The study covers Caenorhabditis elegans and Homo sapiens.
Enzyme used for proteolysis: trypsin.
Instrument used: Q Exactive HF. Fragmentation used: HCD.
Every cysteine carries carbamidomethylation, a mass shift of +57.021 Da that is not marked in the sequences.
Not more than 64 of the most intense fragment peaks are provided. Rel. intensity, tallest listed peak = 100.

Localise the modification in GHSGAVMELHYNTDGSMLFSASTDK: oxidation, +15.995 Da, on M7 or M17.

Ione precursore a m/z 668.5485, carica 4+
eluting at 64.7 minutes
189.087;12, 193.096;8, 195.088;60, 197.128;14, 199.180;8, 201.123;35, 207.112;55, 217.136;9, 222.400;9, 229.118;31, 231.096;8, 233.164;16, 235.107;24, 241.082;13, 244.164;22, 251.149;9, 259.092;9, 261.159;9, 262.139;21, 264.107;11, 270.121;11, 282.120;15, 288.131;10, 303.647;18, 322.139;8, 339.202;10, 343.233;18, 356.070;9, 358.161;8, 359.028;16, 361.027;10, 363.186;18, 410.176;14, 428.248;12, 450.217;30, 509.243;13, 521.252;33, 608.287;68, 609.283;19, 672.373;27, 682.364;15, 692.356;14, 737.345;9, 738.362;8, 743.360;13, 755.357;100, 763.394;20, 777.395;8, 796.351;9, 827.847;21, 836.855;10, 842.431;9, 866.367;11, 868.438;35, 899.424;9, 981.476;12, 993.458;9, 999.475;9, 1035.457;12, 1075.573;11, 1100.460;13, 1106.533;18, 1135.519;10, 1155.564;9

GHSGAVM(+15.99)ELHYNTDGSMLFSASTDK, modified at M7. Putting the modification on M7 matches b16^2 at 836.855, y9 at 999.475 and b10 at 1035.457; putting it on M17 does not.

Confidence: 0.99
Fragment matches:
189.09 → internal-ST
195.09 → b2
207.11 → internal-FS-CO
233.16 → internal-LF-CO
235.11 → internal-FS
251.15 → internal-LH
261.16 → internal-LF
262.14 → y2
264.11 → b3-H2O
282.12 → b3
363.19 → y3
410.18 → b5
450.22 → y4
509.24 → b6
521.25 → y5
608.29 → y6
737.35 → y7-H2O
755.36 → y7
827.85 → b16-H2O^2
836.86 → b16^2
868.44 → y8
981.48 → y9-H2O
999.48 → y9
1035.46 → b10